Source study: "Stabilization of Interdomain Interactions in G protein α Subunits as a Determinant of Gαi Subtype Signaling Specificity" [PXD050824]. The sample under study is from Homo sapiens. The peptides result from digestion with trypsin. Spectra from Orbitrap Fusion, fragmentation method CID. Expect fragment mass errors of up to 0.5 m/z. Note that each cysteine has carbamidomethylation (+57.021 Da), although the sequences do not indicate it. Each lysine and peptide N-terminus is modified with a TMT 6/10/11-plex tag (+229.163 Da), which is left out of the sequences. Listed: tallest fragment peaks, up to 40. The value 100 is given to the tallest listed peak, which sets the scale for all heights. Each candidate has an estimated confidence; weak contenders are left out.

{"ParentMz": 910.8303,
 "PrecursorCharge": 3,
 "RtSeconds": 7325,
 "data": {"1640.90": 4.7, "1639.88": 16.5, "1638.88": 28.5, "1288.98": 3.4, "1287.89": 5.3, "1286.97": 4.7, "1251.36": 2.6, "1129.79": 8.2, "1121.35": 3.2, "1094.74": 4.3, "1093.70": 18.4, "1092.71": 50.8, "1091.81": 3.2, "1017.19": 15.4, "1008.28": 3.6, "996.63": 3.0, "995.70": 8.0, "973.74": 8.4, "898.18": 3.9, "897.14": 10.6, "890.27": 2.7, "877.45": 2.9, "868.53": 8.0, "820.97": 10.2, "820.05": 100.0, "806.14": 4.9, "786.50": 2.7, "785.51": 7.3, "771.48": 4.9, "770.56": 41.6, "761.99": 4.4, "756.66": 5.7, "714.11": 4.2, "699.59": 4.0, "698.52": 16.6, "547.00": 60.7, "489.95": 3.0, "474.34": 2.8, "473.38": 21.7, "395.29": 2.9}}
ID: MESMNRPYTSLVPPLSPQPK
Confidence: secure, 99%
Next best: none
Modified residues: only the fixed ones
Formula: C116[13C]8H202N28[15N]2O34S2
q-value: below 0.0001
Protein match: Ras-associated and pleckstrin homology domains-containing protein 1 (RAPH1, Q70E73)
Precursor neutral mass: 2729.469 Da
Residues the ladder does not order: M1-R6, P7-S10, P14-L15, P17-Q18, P19-K20
Interpreted peaks: 473.38 [y2], 474.34 [y2 isotope], 489.95 [b6^2+], 547.00 [y8^2+], 698.52 [y4], 699.59 [y4 isotope], 714.11 [b10^2+], 770.56 [b11^2+], 785.51 [y5], 786.50 [y5 isotope], 820.05 [b12^2+], 973.74 [b15^2+], 995.70 [y7], 996.63 [y7 isotope], 1008.28 [b16-18^2+], 1017.19 [b16^2+], 1092.71 [y8], 1093.70 [y8 isotope], 1129.79 [b18^2+], 1287.89 [y10-17], 1288.98 [y10-17 isotope], 1638.88 [b12], 1639.88 [b12 isotope]